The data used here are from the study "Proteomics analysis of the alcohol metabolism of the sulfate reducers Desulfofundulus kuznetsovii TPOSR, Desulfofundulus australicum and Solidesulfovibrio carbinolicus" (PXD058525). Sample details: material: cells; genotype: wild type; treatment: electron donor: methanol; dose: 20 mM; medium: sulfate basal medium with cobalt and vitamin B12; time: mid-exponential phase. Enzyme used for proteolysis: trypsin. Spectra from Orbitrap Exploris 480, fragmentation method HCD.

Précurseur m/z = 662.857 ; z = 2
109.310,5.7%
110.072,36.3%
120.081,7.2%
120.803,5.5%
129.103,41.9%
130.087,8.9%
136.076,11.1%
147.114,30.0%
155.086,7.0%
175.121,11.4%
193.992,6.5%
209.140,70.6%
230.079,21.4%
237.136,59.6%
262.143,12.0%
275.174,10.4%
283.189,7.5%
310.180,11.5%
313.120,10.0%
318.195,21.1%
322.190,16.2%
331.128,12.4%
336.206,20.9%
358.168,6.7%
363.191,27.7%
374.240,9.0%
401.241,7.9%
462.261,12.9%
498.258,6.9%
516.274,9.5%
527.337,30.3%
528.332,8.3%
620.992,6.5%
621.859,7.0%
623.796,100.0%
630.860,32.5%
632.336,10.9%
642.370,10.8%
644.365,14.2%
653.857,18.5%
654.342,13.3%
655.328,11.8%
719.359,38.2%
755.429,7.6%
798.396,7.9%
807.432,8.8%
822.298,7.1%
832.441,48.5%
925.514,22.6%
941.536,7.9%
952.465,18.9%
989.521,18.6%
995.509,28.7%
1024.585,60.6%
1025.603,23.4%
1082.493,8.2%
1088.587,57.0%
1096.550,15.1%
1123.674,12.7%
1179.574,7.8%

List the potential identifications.
1. HVVSM[Oxidation]LDAPALR	secure

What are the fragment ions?
110.072 is imm H; 175.121 is y1; 209.140 is a2; 237.136 is b2; 318.195 is b3-18; 336.206 is b3; 527.337 is y5; 630.860 is precursor-64^2+; 642.370 is y6; 653.857 is precursor-18^2+; 654.342 is precursor-17^2+; 798.396 is b7; 989.521 is y9; 1024.585 is y10-64; 1088.587 is y10

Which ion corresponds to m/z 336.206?
m/z 336.206, ion b3, the first 3 residues (HVV), charge 1+.

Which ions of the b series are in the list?
b2, b3 and b7.